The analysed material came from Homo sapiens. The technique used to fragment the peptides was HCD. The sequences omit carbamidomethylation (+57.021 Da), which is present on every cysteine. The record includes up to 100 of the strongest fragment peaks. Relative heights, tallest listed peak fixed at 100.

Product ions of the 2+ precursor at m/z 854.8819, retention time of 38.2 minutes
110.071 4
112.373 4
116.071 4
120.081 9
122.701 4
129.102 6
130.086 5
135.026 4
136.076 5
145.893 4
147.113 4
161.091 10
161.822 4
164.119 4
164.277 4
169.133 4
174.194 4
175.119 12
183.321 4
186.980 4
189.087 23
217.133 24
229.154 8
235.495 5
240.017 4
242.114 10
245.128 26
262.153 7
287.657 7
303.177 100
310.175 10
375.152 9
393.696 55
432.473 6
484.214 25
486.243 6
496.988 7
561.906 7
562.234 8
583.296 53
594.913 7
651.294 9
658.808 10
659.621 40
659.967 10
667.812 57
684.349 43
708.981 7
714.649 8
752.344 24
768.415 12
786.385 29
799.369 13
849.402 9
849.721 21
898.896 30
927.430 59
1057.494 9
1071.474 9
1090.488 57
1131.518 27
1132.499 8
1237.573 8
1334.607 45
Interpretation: TSADPFYQN[+0.9840]TPHSSR (confidence 0.99)
Precursor mass error: +0.2 ppm; Cleavages seen: 11 of 14; Measured neutral mass: 1707.749 Da; Stretches of unproven order: T1-S2, A3-D4, H12-S13
Interpreted peaks: 175.119 y1 +R, 262.153 y2 +S, 486.243 y4 +HS, 583.296 y5 +P, 684.349 y6 +T, 799.369 y7 +N[+0.9840], 927.430 y8 +Q, 1090.488 y9 +Y, 1237.573 y10 +F, 1334.607 y11 +P, 667.812 y11^2+, 189.087 b2 +TS, 375.152 b4 +AD, 245.128 y2-NH3, 658.808 y11-H2O^2+, 242.114 b3-H2O, 161.091 a2, 110.071 immonium H, 120.081 immonium F, 136.076 immonium Y